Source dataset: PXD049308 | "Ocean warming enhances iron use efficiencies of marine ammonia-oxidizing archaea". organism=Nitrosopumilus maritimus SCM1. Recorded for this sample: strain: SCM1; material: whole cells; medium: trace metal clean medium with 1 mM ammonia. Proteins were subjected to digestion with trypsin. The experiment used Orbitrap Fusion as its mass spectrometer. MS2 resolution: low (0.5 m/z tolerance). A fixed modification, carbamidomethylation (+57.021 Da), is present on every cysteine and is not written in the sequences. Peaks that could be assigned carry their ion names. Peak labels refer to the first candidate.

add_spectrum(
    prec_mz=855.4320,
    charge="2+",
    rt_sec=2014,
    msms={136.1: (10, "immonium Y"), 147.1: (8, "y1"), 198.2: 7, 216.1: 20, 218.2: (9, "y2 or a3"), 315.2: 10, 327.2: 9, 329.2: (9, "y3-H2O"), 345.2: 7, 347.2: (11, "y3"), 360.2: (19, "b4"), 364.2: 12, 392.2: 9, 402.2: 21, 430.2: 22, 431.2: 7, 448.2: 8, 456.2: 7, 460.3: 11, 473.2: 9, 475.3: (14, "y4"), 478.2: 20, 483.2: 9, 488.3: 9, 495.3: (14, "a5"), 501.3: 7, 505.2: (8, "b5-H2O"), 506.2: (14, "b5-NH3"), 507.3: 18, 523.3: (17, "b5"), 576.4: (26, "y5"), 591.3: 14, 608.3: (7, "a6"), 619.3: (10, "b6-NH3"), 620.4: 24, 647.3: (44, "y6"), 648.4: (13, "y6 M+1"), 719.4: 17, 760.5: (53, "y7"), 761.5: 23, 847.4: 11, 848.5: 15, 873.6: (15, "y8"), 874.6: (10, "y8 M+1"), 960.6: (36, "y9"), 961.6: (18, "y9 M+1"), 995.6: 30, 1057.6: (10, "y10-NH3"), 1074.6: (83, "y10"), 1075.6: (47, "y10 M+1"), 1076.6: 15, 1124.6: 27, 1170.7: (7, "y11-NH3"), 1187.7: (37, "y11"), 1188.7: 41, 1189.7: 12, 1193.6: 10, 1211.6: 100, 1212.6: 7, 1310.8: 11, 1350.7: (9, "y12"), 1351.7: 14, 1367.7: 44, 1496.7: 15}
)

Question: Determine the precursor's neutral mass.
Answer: The calculation (m/z − 1.00728) × 2 returns 1708.849 Da.

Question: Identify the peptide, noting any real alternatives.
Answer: MGGNYLNSIIATQEAK
Assignment confidence: almost certain, 99%

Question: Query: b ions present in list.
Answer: b4 and b5.

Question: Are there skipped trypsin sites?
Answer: It has none.

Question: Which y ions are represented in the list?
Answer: y1, y3, y4, y5, y6, y7, y8, y9, y10, y11 and y12.